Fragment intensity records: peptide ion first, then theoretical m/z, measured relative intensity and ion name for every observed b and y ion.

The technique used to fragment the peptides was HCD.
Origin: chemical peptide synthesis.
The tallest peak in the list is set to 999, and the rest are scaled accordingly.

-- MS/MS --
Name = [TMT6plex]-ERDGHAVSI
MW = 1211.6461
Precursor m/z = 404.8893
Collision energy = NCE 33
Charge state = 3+
        mass    Abundance          ion
     110.071           40       imm(H)
     132.102          170           y1
     219.134          240           y2
     315.674           30         b3++
     344.185           40         b4++
     412.714          839         b5++
     448.233          999         b6++
     497.767          250         b7++
     541.283          130         b8++
     687.362           10           b4
     824.421           20           b5
     895.458           20           b6

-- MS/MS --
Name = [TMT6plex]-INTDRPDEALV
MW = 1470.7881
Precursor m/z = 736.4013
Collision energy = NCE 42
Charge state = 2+
        mass    Abundance          ion
     118.086           30           y1
     231.170          250           y2
     343.254          440           b1
     415.240          200         b5++
     457.297          260           b2
     463.766           20         b6++
     521.280          999         b7++
     558.345          160           b3
     585.801          320         b8++
     621.320          140         b9++
     643.330           70           y6
     673.372          619           b4
     677.862           80        b10++
     799.431          340           y7
     914.458           30           y8
    1015.505           60           y9
    1129.548          130          y10
    1170.595           80           b8

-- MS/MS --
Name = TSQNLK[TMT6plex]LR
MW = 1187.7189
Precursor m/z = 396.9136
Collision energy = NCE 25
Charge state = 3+
        mass    Abundance          ion
     175.119          100           y1
     189.087          140           b2
     288.203           50           y2
     323.234           90         y3++
     379.776          110         y4++
     436.798          480         y5++
     500.827          999         y6++
     544.343          939         y7++

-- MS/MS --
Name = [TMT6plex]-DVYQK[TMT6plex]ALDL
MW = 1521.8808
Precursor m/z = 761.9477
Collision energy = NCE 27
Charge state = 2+
        mass    Abundance          ion
     345.197           70           b1
     444.266           50           b2
     546.826           80         b5++
     582.345          120         b6++
     607.329           30           b3
     638.887          280         b7++
     696.400          999         b8++
     735.387           40           b4
     788.508           40           y5
     916.567           20           y6
    1079.630           40           y7
    1178.698           30           y8

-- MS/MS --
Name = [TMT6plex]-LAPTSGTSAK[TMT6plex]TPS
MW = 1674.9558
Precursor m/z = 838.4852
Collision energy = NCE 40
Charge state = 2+
        mass    Abundance          ion
     203.103           70           y2
     343.254          999           b1
     414.291          759           b2
     511.344           20           b3
     612.392           50           b4
     661.408          110           y4
     686.914          210        b10++
     699.424           40           b5
     732.445           60           y5
     737.438           90        b11++
     756.445           40           b6
     819.477           60           y6
     857.493           40           b7
     920.525           20           y7
     944.525           40           b8
     977.547           60           y8
    1015.562           50           b9
    1064.578           20           y9
    1165.626           20          y10
    1262.679          100          y11
    1333.716           40          y12

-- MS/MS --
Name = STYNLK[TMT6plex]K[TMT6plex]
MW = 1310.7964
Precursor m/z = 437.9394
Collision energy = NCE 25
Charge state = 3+
        mass    Abundance          ion
     189.087          120           b2
     352.150           20           b3
     367.270          410         y2++
     376.276          390           y1
     423.812          360         y3++
     480.834          679         y4++
     562.366          999         y5++
     612.889           20         y6++

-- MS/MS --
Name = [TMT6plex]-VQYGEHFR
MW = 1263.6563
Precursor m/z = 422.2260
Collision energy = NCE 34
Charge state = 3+
        mass    Abundance          ion
     175.119          260           y1
     230.127          370         y3++
     294.648           10         y4++
     322.187          460           y2
     323.159           60         y5++
     329.239          609           b1
     404.690           30         y6++
     457.297          999           b2
     459.246          490           y3
     472.245           20         b6++
     588.289          180           y4
     620.361           90           b3
     645.310          460           y5
     677.382          180           b4
     806.425          110           b5
     808.374          130           y6
     936.432           20           y7

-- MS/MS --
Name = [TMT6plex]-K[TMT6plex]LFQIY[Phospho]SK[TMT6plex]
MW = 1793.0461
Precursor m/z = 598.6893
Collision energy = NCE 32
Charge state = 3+
        mass    Abundance          ion
     294.218          170         b1++
     350.760          460         b2++
     376.276          150           y1
     410.214           80         y4++
     424.294          779         b3++
     463.308          210           y2
     474.244           40         y5++
     488.323          999         b4++
     544.865          460         b5++
     587.428           90           b1
     666.380          150         b6++
     700.512           60           b2
     706.337          370           y3
     709.896           40         b7++
     847.581           70           b3
     975.639           50           b4
    1088.723           30           b5
    1094.548          100           y6
    1207.633           40           y7

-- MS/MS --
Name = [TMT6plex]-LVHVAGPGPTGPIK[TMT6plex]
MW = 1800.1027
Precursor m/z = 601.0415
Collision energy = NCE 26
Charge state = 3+
        mass    Abundance          ion
     290.194          150         b3++
     293.710           80         y3++
     322.221           10         y4++
     339.729          100         b4++
     375.247          180         b5++
     376.276          100           y1
     403.758          310         b6++
     421.271          400         y6++
     442.323           50           b2
     449.782           50         y7++
     452.284           60         b7++
     480.795          579         b8++
     489.360           20           y2
     498.308          999         y8++
     526.819          709         y9++
     529.321           30         b9++
     562.337          180        y10++
     579.382          200           b3
     579.845          360        b10++
     586.413          480           y3
     608.356          430        b11++
     611.871           60        y11++
     643.434          450           y4
     678.450          230           b4
     680.401           20        y12++
     713.424           50        b13++
     744.482          120           y5
     749.487          400           b5
     806.509          450           b6
     841.534          270           y6
     898.556          130           y7
     960.583          170           b8
     995.609           80           y8
    1052.630           80           y9
    1123.667           30          y10
    1215.705           20          b11

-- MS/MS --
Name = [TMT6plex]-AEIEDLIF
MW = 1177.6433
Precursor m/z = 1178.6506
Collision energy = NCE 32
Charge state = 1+
        mass    Abundance          ion
     301.207           60           b1
     430.250          230           b2
     543.334          140           b3
     672.377          160           b4
     787.404          999           b5
     900.488          539           b6
    1013.572          310           b7

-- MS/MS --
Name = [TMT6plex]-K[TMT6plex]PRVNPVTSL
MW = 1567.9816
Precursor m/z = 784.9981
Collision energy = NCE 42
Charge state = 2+
        mass    Abundance          ion
     132.102          108           y1
     219.134          270           y2
     320.182          108           y3
     516.303          135           y5
     527.350          729         b5++
     575.877          837         b6++
     587.428          999           b1
     625.411          432         b7++
     675.935          216         b8++
     719.451          162         b9++
     840.582           54           b3
     982.568          567           y9
    1053.693          135           b5

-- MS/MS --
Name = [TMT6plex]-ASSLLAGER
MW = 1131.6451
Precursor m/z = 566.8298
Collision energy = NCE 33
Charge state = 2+
        mass    Abundance          ion
     175.119          999           y1
     301.207          260           b1
     361.183           60           y3
     388.239          120           b2
     432.220           50           y4
     475.271          140           b3
     545.304           40           y5
     588.355          729           b4
     658.388           40           y6
     701.440          809           b5
     745.420          150           y7
     772.477          500           b6
     829.498          350           b7
     832.452          500           y8
     958.541          529           b8

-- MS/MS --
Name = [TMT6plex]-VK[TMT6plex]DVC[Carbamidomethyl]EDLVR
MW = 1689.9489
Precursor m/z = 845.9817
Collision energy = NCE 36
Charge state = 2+
        mass    Abundance          ion
     175.119          689           y1
     329.239          160           b1
     387.271          999           y3
     502.298          310           y4
     530.815           70         b5++
     652.850          969         b7++
     681.866          160         y9++
     686.497           70           b2
     709.392          430         b8++
     758.926          380         b9++
     801.523          589           b3
     890.440          729           y7
    1005.467          160           y8
    1189.665           90           b6
    1304.692          679           b7
    1362.725          250           y9
    1417.776           90           b8
    1516.844          290           b9